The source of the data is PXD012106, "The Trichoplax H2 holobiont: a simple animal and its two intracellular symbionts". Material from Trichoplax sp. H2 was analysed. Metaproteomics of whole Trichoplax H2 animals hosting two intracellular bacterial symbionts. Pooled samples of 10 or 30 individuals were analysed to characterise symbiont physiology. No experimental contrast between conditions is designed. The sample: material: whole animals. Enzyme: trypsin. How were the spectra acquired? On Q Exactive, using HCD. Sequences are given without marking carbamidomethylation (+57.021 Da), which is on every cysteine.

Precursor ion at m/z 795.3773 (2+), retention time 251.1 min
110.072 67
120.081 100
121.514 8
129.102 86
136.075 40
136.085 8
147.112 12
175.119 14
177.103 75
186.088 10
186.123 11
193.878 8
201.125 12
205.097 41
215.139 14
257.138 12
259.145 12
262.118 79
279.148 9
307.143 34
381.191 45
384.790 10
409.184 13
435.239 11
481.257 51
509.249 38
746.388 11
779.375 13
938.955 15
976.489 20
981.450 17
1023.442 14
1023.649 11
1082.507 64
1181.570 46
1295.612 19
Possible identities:
- GFGFVTFENDETVK (prob. 90%)
PTMs: none; Calculated mass: 1588.7409 Da; Matched intensity: 56%; Bond coverage: 6 of 13; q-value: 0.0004; Residues whose order the peaks leave open: G1-F2, F7-V13
Peak labels:
  147.112 y_1
  981.450 y_8
  1082.507 y_9
  1181.570 y_10
  205.097 b_2
  262.118 b_3
  409.184 b_4
  129.102 y_1-H2O
  177.103 a_2
  381.191 a_4
  201.125 internal VT
  120.081 imm F